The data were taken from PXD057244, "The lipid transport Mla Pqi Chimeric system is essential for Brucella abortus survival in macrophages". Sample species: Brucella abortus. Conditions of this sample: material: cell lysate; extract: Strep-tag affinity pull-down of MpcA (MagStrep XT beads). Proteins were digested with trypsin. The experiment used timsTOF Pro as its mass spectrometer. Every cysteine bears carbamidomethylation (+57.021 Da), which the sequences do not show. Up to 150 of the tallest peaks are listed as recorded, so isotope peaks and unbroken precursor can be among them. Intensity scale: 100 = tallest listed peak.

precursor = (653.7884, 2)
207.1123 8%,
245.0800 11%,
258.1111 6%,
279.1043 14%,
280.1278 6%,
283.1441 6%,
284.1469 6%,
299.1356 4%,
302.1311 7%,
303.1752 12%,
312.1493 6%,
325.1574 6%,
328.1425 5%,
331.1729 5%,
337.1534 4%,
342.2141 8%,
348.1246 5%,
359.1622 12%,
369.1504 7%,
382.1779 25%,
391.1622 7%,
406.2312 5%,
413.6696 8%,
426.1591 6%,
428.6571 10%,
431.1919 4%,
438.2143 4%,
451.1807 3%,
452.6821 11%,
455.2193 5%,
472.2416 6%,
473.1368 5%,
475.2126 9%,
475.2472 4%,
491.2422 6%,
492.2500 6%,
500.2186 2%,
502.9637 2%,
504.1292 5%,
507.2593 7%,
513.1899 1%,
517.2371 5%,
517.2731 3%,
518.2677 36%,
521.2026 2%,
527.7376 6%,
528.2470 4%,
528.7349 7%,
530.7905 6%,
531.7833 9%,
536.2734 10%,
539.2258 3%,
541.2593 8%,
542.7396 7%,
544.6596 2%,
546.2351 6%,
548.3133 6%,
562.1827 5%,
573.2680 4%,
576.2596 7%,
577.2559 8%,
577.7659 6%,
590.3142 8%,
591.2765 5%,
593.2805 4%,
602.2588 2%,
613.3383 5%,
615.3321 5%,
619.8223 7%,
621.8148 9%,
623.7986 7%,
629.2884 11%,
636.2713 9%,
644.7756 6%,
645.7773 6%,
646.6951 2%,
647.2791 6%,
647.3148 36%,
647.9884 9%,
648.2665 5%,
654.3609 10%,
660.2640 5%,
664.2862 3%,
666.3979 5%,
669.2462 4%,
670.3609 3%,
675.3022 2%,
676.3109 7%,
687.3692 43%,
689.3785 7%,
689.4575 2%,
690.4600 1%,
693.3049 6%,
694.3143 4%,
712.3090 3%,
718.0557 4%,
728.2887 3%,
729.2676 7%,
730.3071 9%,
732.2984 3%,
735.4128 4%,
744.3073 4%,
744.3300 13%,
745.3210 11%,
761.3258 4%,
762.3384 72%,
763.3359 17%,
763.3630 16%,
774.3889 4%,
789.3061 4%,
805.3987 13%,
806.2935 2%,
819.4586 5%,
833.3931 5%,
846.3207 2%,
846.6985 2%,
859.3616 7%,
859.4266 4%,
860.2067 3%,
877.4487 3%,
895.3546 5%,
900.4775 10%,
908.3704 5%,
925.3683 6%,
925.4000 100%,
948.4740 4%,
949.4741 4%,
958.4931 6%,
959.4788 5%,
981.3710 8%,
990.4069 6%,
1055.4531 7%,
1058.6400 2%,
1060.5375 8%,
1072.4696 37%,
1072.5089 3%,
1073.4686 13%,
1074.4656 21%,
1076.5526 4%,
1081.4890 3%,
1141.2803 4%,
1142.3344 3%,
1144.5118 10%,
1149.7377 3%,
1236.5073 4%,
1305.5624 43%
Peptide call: YAFYDENTAGR
Confidence: almost certain
Modifications: none
Theoretical neutral mass: 1305.5626 Da
Precursor error: -0.3 ppm
Matched intensity: 35%
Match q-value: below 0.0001
Protein match: CscK, fructokinase (cscK, Q57FQ6)
Taxon: Brucella abortus
Neutral mass: 1305.562 Da
Order taken from the database: Y1-A2, N7-T8, A9-R11
Fragment annotation:
303.1752  y3
518.2677  y5
647.3148  y6
762.3384  y7
925.4000  y8
1072.4696  y9
382.1779  b3
660.2640  b5
789.3061  b6
629.2884  y6-H2O
744.3300  y7-H2O
745.3210  y7-NH3
908.3704  y8-NH3
1055.4531  y9-NH3
527.7376  y9-H2O++
207.1123  a2
644.7756  parent-H2O++
763.3359  y7 isotope
1073.4686  y9 isotope